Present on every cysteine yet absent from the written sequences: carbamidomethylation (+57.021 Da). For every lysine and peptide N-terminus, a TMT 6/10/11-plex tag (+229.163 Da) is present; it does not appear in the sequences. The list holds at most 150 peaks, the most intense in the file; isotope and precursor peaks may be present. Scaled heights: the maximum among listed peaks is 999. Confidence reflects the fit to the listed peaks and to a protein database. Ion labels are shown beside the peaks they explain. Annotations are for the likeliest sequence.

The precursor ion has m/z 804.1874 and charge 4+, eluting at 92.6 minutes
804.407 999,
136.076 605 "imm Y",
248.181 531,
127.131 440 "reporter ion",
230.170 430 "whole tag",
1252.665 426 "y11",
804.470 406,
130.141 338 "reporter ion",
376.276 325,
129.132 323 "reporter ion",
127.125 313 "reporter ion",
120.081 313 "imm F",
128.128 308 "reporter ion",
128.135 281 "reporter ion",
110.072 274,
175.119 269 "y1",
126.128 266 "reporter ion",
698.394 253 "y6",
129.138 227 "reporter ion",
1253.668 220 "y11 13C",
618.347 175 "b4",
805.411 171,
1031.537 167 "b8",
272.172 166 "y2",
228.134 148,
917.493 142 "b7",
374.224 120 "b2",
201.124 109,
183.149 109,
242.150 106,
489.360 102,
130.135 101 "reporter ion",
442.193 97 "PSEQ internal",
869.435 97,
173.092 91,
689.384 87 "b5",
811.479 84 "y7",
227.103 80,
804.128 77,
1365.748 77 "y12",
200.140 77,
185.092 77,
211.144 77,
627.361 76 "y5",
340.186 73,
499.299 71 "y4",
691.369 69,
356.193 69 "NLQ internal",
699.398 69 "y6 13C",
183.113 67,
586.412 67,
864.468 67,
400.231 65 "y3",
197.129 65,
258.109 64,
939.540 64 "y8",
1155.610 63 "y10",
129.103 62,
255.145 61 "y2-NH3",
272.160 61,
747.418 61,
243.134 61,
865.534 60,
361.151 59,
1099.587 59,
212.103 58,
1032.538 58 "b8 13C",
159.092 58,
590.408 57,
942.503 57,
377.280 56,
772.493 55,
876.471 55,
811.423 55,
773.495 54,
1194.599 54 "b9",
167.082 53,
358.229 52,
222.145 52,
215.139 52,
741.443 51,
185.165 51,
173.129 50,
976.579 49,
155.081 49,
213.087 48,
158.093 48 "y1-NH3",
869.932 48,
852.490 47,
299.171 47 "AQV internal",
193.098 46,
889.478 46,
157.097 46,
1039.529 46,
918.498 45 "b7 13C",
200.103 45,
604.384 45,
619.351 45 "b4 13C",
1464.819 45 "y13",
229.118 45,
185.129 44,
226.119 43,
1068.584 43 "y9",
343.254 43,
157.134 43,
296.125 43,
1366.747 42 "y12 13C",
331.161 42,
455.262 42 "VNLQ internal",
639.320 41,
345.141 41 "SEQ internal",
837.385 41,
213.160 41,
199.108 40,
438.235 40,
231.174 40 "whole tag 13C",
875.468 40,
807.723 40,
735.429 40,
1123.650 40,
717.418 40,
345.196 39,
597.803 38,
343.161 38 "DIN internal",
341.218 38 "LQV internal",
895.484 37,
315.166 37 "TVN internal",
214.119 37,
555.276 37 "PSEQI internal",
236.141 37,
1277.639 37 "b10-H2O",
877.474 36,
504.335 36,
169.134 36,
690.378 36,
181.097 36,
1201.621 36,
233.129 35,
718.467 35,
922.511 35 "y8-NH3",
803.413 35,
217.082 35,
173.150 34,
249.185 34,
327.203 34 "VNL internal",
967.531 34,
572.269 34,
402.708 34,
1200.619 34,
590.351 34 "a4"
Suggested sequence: GSPFADINYTVNLQVLPSEQIAQVQPR 99%
PTMs: only the fixed ones | Molecular formula: C141[13C]4H230N37[15N]O44 | Mass error: +5.4 ppm | Share of listed intensity explained: 50% | Bonds covered: 19 of 26 | Protein: Inner membrane protein-like (Synpcc7942_1617, Q31MS2) | Organism: Synechococcus elongatus | Residues whose order the peaks leave open: G1-S2, P3-F4, D6-I7, T10-Q14

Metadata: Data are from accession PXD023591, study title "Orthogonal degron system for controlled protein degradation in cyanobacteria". Organism(s): Synechococcus elongatus PCC 7942 = FACHB-805. Recorded for this sample: strain: PCC 7942; method: TMT labelling, nanoLC-MS/MS Q Exactive HF-X, HCD DDA; mixed conditions: uninduced, 2 h induced, 4 h induced degron system (3 replicates each). The sample was digested using trypsin.